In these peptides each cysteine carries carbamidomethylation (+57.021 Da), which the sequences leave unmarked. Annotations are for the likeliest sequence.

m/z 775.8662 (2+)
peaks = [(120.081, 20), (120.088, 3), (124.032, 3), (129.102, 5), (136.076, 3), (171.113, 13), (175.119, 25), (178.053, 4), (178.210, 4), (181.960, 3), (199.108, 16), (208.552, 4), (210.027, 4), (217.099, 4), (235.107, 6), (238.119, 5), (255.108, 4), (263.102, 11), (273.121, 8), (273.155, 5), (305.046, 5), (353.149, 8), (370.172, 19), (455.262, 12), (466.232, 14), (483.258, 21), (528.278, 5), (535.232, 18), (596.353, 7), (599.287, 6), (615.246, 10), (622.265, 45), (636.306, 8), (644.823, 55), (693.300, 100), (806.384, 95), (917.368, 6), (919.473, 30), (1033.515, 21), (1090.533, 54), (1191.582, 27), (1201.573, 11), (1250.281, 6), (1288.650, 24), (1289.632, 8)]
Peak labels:
  175.119 y1
  535.232 y5
  622.265 y6
  693.300 y7
  806.384 y8
  919.473 y9
  1033.515 y10
  1090.533 y11
  1191.582 y12
  644.823 y13++
  263.102 b2
  273.121 y2-NH3
  636.306 y13-NH3++
  615.246 b6-NH3
  235.107 a2
  171.113 internal PT-CO
  199.108 internal PT
  370.172 internal PTGN
  483.258 internal PTGNL
  120.081 immonium F
First choice: FDPTGNLIASGGMDR (confident, 99%)
Mods: none | Precursor mass error: -1.1 ppm | Intensity explained: 79% | Bond coverage: 10 of 14 | Residues whose order the peaks leave open: F1-D2, G11-D14

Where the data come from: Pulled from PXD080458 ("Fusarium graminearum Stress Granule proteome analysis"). Origin (species): Fusarium graminearum. Sample conditions: extract: stress granule-enriched fraction. Digestion enzyme: trypsin. Which instrument? Q Exactive.